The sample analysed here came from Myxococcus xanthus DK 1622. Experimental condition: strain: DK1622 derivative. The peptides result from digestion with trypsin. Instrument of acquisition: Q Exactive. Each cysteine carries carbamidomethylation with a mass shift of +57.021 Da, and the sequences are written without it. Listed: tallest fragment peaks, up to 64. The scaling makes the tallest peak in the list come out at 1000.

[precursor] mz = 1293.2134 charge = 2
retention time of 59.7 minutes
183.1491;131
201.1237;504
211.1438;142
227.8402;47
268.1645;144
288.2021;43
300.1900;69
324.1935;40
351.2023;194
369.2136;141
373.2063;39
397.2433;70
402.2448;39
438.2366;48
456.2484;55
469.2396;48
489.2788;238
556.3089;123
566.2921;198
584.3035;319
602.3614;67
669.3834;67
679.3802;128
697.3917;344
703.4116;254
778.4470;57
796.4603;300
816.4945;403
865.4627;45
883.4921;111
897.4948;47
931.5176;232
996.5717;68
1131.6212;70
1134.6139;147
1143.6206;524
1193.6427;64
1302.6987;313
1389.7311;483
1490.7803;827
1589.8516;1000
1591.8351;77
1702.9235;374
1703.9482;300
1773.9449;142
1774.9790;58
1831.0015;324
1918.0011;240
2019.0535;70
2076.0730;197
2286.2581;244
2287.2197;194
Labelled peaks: {"PL-CO internal": 183.1491, "b2+": 201.1237, "PL internal": 211.1438, "PLG internal": 268.1645, "y2+": 288.2021, "b3+": 300.1900, "PLGT internal": 369.2136, "b4+": 397.2433, "y3+": 402.2448, "y4+": 489.2788, "y5+": 602.3614, "y6+": 703.4116, "y7+": 816.4945, "b10-H2O+": 865.4627, "b10+": 883.4921, "y8+": 931.5176, "b11+": 996.5717, "y10+": 1131.6212, "y23-H2O++": 1134.6139, "y23++": 1143.6206, "y12+": 1302.6987, "y13+": 1389.7311, "y14+": 1490.7803, "y15+": 1589.8516, "y16+": 1702.9235, "y17+": 1773.9449, "y18+": 1831.0015, "y19+": 1918.0011, "y20+": 2019.0535, "y21+": 2076.0730, "y23+": 2286.2581}
First choice: TVVPLGTSGAIVTSGNTVDLTLSNLR (confidence 99%)
PTMs: none
Formula: C111H193N31O39
Share of listed intensity explained: 74%
Observed mass: 2584.412 Da